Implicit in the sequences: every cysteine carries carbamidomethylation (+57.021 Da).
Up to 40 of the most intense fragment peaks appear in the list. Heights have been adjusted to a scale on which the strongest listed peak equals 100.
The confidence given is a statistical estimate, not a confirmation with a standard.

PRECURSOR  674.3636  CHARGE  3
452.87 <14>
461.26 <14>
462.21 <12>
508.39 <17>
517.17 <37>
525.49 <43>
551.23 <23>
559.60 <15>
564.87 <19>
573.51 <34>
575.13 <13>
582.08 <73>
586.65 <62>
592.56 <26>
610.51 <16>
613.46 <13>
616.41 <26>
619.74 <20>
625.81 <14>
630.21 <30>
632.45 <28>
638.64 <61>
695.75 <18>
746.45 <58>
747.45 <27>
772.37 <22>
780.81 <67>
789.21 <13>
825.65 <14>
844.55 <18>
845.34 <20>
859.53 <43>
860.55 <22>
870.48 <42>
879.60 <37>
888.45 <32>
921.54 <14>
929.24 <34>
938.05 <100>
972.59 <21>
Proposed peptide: GLKHDANNAQLLNGLKSVE [0.99]
Calculated monoisotopic mass: 2020.0702 Da; Precursor mass error: -0.6 ppm; Intensity explained: 50%; Cleavages seen: 9 of 18; From protein: Heat shock protein sti1 homolog (sti1, Q9USI5); Observed mass: 2020.069 Da; Stretches of unproven order: G1-N8, G14-L15, V18-E19
Peak assignments:
  461.26 b9^2
  525.49 b10^2
  551.23 b5 or y10^2
  582.08 b11^2
  586.65 y11^2
  632.45 y6
  638.64 b12^2
  746.45 y7
  747.45 y7 13C
  780.81 b15^2
  844.55 b16^2
  859.53 y8
  860.55 y8 13C
  888.45 b17^2
  921.54 b9
  972.59 y9

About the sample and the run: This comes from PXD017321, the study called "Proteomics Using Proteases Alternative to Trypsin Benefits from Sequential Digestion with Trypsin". The sample was sourced from Schizosaccharomyces pombe OY26. Instrument: LTQ Orbitrap Elite (fragmentation by CID). Low-resolution MS/MS; allow 0.5 m/z on fragment masses.